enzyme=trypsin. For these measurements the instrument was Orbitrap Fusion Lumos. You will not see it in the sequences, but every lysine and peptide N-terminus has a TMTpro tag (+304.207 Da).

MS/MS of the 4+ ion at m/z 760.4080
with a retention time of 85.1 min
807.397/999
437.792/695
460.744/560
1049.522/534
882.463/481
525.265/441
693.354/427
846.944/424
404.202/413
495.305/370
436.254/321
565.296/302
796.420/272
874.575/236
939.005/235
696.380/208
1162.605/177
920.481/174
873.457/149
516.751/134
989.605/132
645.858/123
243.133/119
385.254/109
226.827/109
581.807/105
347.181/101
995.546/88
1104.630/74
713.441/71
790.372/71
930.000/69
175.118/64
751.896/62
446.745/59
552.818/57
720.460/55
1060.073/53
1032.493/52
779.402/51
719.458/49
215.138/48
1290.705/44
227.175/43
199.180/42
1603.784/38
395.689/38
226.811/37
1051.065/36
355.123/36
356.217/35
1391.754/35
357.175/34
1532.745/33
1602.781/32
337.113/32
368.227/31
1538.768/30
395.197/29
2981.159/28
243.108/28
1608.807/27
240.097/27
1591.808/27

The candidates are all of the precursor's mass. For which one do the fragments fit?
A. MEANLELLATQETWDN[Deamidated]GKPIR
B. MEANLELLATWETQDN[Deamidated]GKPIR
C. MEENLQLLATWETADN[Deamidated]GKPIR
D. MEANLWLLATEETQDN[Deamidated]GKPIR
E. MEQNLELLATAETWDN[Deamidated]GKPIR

E, MEQNLELLATAETWDN[Deamidated]GKPIR.

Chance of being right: 0.99
Assigned peaks:
175.118,y1
199.180,int(LL-CO)
215.138,int(LE-CO)
227.175,int(LL)
243.108,int(QN)
243.133,int(LE)
356.217,int(LEL)
357.175,int(NLE)
368.227,y3-NH3
385.254,y3
436.254,b1
437.792,y5(2+)
495.305,y6(2+)
552.818,y7(2+)
565.296,b2
645.858,y8(2+)
693.354,b3
696.380,y9(2+)
751.896,y10-H2O(2+)
779.402,a4
790.372,b4-NH3
796.420,y11(2+)
807.397,b4
846.944,y12(2+)
873.457,y13-H2O(2+)
874.575,y5
882.463,y13(2+)
920.481,b5
930.000,y14-H2O(2+)
939.005,y14(2+)
989.605,y6
995.546,y15(2+)
1032.493,b6-NH3
1049.522,b6
1051.065,y16-H2O(2+)
1060.073,y16(2+)
1104.630,y7
1162.605,b7
1290.705,y8
1391.754,y9